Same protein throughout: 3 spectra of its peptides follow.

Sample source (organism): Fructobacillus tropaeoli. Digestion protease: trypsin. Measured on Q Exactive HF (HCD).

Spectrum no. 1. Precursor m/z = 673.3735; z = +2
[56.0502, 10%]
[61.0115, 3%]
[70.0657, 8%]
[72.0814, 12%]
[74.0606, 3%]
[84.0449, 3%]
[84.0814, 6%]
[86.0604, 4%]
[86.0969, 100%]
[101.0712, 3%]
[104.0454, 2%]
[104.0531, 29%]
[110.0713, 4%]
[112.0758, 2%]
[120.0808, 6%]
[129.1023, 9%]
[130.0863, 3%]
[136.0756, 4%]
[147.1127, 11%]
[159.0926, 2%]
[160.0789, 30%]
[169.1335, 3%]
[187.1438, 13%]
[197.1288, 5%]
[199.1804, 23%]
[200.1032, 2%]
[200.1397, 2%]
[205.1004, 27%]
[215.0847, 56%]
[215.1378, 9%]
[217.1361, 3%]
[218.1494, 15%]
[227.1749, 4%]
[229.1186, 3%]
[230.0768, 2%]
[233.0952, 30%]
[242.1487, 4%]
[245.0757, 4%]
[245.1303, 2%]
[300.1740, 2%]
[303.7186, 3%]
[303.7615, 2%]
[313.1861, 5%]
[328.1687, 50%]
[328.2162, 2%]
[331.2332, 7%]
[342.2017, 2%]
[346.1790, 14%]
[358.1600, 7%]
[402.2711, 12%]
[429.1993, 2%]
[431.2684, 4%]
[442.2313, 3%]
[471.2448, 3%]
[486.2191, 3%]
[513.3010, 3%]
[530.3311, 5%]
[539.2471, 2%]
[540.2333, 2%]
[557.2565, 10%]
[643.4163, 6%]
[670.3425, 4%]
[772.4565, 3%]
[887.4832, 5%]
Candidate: MTLIDELQAIAK
Match confidence: 0.99
Next best: -
Marked peaks: 86.10 = imm(L/I), 215.08 = b2-H2O+, 328.17 = b3-H2O+, 233.10 = b2+, 104.05 = imm(M), 205.10 = a2+, 199.18 = LI-CO internal, 218.15 = y2+, 346.18 = b3+, 187.14 = TL-CO internal, 402.27 = y4+, 147.11 = y1+, 129.10 = y1-H2O+, 215.14 = TL internal, 358.16 = IDE internal, 331.23 = y3+, 84.08 = imm(K-NH3), 643.42 = y6+, 530.33 = y5+, 197.13 = TL-H2O internal, 313.19 = LQA internal, 887.48 = y8+, 227.17 = LI internal, 245.08 = DE internal, 242.15 = LQ internal, 130.09 = y1-NH3+, 486.22 = DELQ internal, 101.07 = imm(Q), 84.04 = imm(E-H2O), 772.46 = y7+, 229.12 = ID internal, 513.30 = y5-NH3+, 74.06 = imm(T), 442.23 = ELQA internal, 471.24 = LIDE internal, 200.14 = y2-H2O+, 200.10 = QA internal, 342.20 = LID internal

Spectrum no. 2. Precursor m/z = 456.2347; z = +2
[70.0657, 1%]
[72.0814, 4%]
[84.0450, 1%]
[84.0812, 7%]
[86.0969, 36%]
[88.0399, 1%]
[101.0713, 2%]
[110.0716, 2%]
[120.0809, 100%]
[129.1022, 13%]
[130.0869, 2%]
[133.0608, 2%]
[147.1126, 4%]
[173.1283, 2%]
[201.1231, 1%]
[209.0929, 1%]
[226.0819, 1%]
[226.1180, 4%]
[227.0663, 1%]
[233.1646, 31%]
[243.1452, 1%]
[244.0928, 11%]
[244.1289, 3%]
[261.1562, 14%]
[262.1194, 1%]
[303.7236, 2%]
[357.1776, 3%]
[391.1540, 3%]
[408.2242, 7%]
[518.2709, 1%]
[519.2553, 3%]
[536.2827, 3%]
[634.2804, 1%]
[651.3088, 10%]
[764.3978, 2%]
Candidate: FLDQFNK
Match confidence: 0.99
Next best: -
Marked peaks: 120.08 = imm(F), 86.10 = imm(L/I), 233.16 = a2+, 261.16 = b2+, 129.10 = y1-H2O+, 244.09 = DQ internal, 651.31 = b5+, 408.22 = y3+, 84.08 = imm(K-NH3), 147.11 = y1+, 536.28 = y4+, 519.26 = y4-NH3+, 357.18 = LDQ internal, 244.13 = y2-NH3+, 101.07 = imm(Q), 130.09 = y1-NH3+, 764.40 = y6+, 88.04 = imm(D), 243.15 = b2-H2O+, 518.27 = y4-H2O+, 262.12 = FN internal, 634.28 = b5-NH3+, 84.05 = imm(Q-NH3)

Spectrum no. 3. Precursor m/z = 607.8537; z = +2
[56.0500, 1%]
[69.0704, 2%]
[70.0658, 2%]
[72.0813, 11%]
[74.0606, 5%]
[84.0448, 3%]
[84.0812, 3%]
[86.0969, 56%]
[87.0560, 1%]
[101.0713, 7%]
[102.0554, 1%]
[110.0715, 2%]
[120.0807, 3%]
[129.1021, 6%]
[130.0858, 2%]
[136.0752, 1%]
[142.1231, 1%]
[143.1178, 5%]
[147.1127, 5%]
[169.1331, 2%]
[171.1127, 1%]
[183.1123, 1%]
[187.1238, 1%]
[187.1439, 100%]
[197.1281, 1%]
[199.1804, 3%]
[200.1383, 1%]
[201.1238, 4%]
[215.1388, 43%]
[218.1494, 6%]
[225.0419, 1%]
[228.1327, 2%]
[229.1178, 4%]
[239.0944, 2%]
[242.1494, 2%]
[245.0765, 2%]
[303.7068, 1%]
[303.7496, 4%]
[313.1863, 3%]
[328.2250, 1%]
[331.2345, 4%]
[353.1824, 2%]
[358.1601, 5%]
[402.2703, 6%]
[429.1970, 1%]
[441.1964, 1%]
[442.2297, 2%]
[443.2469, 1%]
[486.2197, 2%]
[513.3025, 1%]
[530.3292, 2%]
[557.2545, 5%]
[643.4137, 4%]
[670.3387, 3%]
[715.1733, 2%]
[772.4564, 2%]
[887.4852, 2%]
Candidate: TLIDELQAIAK
Match confidence: 0.99
Next best: -
Marked peaks: 187.14 = a2+, 86.10 = imm(L/I), 215.14 = b2+, 101.07 = imm(Q), 402.27 = y4+, 218.15 = y2+, 129.10 = y1-H2O+, 147.11 = y1+, 358.16 = IDE internal, 74.06 = a1+, 229.12 = ID internal, 331.23 = y3+, 201.12 = y2-NH3+, 643.41 = y6+, 313.19 = LQA internal, 84.04 = imm(E-H2O), 84.08 = imm(K-NH3), 245.08 = DE internal, 772.46 = y7+, 130.09 = y1-NH3+, 530.33 = y5+, 486.22 = DELQ internal, 242.15 = LQ internal, 887.49 = y8+, 442.23 = ELQA internal, 328.23 = b3+, 443.25 = b4+, 197.13 = b2-H2O+, 200.14 = y2-H2O+, 513.30 = y5-NH3+, 102.06 = imm(E)

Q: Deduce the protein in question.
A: Phenylalanine--tRNA ligase alpha subunit (pheS, A0A3F3HGZ0).

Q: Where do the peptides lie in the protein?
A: MTLIDELQAIAK (1-12), TLIDELQAIAK (2-12), FLDQFNK (340-346).

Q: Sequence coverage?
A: The peptides include 19 of the 349 residues of the protein (5%).